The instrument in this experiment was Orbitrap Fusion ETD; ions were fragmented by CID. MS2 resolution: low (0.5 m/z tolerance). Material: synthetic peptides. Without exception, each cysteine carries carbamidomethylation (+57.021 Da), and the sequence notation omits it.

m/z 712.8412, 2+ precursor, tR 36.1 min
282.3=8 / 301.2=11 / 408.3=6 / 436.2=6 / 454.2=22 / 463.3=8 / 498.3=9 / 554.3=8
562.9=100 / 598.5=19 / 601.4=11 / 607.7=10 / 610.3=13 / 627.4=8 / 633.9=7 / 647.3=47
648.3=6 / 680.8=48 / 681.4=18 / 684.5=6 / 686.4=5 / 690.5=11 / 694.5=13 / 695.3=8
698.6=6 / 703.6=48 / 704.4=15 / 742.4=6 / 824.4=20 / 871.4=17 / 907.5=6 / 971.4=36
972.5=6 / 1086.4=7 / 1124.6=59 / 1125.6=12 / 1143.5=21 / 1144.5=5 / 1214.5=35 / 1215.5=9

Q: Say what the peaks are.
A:
463.3,y3
610.3,y4
824.4,y6
971.4,y7
1086.4,y8
1143.5,y9
1214.5,y10
607.7,y10²⁺
282.3,b3
454.2,b5
601.4,b6
436.2,b5-H2O
686.4,a7
703.6,precursor-H2O²⁺
972.5,y7 iso1
1144.5,y9 iso1
1215.5,y10 iso1

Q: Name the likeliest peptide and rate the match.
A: PLAGDFITM(ox)QCR
Certainty: 99%
Alternative assignments: none in contention